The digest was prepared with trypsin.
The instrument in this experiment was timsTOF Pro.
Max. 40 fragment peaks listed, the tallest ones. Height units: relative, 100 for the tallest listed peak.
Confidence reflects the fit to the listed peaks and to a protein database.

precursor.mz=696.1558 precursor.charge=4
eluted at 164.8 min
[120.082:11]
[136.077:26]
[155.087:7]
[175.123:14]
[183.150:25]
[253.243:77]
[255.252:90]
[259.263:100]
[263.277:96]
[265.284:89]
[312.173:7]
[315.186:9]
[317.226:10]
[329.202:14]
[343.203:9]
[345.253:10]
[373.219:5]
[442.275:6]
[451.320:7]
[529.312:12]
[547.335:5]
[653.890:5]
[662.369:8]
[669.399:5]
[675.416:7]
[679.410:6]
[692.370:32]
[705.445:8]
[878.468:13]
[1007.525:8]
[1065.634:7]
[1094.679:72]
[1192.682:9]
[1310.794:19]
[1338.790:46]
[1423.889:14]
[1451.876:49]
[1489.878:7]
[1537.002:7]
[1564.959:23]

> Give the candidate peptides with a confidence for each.
[TMTpro]-DLEK[TMTpro]PFLLPIESVYSIPGR
Reliability: near certain, 99%

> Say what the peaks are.
y4 442.275, y5 529.312, y6 692.370, y8 878.468, y9 1007.525, b3 662.369, b4 1094.679, b6 1338.790, b7 1451.876, b8 1564.959, a6 1310.794, a7 1423.889, Imm-F 120.082, Imm-Y 136.077

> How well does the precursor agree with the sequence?
Compared with the calculated m/z (696.1566), the error amounts to -1.2 ppm.